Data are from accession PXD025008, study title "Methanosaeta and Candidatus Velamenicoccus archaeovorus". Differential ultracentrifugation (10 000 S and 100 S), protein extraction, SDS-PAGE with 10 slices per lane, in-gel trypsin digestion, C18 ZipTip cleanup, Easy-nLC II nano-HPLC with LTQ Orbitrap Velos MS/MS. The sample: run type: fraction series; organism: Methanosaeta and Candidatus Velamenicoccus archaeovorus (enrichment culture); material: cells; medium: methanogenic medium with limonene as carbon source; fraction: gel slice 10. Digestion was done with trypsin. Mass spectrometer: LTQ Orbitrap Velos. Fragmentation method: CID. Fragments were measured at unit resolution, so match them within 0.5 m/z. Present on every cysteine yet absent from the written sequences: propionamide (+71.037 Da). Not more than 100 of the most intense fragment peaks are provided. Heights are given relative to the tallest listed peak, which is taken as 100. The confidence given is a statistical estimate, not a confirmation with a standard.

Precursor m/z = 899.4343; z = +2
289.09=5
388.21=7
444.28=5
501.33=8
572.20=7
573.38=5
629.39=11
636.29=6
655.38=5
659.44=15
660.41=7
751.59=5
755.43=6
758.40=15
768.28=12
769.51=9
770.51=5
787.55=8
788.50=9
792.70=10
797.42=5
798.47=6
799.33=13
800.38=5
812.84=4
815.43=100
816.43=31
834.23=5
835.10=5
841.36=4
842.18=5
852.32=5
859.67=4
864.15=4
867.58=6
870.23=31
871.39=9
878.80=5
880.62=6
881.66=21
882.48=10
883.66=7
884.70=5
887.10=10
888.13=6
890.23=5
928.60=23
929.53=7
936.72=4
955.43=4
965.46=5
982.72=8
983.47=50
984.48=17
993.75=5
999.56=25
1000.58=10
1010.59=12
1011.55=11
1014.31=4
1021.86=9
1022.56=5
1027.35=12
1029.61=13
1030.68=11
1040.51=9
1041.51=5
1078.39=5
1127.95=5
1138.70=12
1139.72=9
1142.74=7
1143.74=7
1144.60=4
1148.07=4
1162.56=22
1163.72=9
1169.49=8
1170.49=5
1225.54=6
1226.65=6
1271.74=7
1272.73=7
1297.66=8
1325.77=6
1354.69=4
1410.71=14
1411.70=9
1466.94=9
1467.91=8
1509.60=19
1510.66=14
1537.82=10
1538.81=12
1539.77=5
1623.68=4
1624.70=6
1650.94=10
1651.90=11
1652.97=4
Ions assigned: 815.43 (y7) | 983.47 (b8) | 870.23 (b7) | 816.43 (y7 iso1) | 999.56 (y9) | 928.60 (y8) | 1162.56 (y10) | 1509.60 (b13) | 984.48 (b8 iso1) | 758.40 (y6) | 1510.66 (b13 iso1) | 1410.71 (b12) | 799.33 (b6) | 629.39 (y5) | 1000.58 (y9 iso1) | 871.39 (b7 iso1) | 1040.51 (b9) | 1163.72 (y10 iso1) | 1411.70 (b12 iso1) | 1297.66 (b11) | 1169.49 (b10) | 501.33 (y4) | 388.21 (y3) | 929.53 (y8 iso1) | 798.47 (y7-NH3) | 636.29 (b5) | 1325.77 (y11) | 800.38 (b6 iso1) | 289.09 (y2) | 1022.56 (b9-H2O) | 797.42 (y7-H2O) | 1041.51 (b9 iso1) | 852.32 (b7-H2O) | 1170.49 (b10 iso1) | 965.46 (b8-H2O) | 1623.68 (b14) | 955.43 (a8)
Candidate sequences:
- DIDEYYAIGEQIVNR - very strong
Modifications: none; Chemical formula: C79H120N20O28; Monoisotopic mass: 1796.8581 Da; Explained intensity: 53%; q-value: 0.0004; Order taken from the database: D1-E4